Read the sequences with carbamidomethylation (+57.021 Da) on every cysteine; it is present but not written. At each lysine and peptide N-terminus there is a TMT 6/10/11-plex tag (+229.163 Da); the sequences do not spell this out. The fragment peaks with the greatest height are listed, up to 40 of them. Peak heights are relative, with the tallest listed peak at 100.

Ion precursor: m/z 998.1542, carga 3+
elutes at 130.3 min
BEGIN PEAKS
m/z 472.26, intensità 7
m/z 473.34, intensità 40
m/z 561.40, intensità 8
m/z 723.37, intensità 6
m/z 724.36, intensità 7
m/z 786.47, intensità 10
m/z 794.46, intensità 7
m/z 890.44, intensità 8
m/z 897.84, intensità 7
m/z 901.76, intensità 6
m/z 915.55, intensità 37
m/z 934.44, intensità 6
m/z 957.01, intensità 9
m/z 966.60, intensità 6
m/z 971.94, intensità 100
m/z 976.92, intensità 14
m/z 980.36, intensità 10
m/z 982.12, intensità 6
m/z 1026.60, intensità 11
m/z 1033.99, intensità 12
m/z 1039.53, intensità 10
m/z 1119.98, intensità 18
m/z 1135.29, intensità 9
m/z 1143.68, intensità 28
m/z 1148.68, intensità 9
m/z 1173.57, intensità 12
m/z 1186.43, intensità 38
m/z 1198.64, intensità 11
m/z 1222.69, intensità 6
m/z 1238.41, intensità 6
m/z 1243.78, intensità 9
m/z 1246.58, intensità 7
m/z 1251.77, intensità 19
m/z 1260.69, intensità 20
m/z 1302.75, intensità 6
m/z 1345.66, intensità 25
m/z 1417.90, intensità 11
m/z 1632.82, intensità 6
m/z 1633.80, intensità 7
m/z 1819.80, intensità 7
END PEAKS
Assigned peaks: 472.26 = b2; 473.34 = y2; 786.47 = b5; 897.84 = y13²⁺; 915.55 = b6; 982.12 = y14-H2O²⁺; 1026.60 = y7; 1039.53 = y15²⁺; 1148.68 = b17²⁺; 1173.57 = y8; 1198.64 = b8; 1251.77 = b19-H2O²⁺; 1260.69 = b19²⁺; 1302.75 = y9; 1345.66 = b9; 1819.80 = b13
Rank 1: LEQGEEPWFSEEEFSNQSHPK (0.90)
Modifications: only the fixed ones | Formula: C128[13C]8H196N30[15N]2O44 | Monoisotopic mass: 2991.4292 Da | Precursor mass error: +3.9 ppm | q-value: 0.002 | Source protein: Zinc finger protein 510 (ZNF510, Q9Y2H8) | Position in protein: 98-118 | Organism: Homo sapiens

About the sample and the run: Sampled organism(s): Homo sapiens. Digestion protease: trypsin. Spectra from Orbitrap Fusion Lumos, fragmentation method CID. Fragments were measured at unit resolution, so match them within 0.5 m/z.